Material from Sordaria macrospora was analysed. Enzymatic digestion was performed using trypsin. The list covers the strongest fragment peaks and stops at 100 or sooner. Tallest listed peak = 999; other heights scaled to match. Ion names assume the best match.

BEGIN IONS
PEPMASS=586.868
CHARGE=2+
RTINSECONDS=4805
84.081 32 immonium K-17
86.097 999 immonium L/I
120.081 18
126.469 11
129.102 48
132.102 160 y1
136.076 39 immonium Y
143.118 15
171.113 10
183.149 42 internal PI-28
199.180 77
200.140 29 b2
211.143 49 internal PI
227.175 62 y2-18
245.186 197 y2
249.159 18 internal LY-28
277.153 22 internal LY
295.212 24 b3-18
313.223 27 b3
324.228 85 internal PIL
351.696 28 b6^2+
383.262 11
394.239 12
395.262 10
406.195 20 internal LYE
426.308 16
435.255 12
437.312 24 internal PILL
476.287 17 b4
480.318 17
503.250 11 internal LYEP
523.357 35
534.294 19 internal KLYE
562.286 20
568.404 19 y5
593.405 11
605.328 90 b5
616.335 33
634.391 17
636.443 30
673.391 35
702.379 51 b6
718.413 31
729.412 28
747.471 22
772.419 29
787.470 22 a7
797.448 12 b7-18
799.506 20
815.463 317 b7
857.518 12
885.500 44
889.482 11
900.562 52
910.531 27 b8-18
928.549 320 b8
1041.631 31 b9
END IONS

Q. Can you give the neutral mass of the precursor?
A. 1171.721 Da [(m/z − 1.00728) × 2].

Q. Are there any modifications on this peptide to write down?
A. None.

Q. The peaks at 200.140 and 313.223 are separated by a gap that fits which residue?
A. The residue matching the gap of 113.083 is leucine or isoleucine (L/I), residue mass 113.084.

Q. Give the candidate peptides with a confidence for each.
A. AKLYEPILLL
Certainty: high, 99%

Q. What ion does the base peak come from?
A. m/z 86.097, ion immonium L/I, the immonium ion of leucine or isoleucine.